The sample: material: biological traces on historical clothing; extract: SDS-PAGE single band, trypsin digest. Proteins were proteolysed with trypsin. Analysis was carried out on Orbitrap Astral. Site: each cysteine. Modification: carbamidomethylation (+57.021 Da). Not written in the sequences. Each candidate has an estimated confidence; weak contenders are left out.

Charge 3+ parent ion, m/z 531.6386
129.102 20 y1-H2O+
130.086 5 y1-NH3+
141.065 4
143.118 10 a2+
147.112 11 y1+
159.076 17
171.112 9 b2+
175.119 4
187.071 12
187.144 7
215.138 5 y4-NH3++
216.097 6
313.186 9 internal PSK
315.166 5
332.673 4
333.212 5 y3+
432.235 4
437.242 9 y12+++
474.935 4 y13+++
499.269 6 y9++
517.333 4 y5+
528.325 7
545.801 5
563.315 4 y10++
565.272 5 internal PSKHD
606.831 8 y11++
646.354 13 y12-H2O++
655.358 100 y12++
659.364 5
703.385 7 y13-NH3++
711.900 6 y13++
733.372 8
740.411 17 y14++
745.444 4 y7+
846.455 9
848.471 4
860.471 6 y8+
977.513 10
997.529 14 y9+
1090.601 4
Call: LGIPSKHDVEALSVK
Posterior probability: 0.70
Next best: IGIPSKHDVEALSVK 0.30
Neutral mass: 1591.894 Da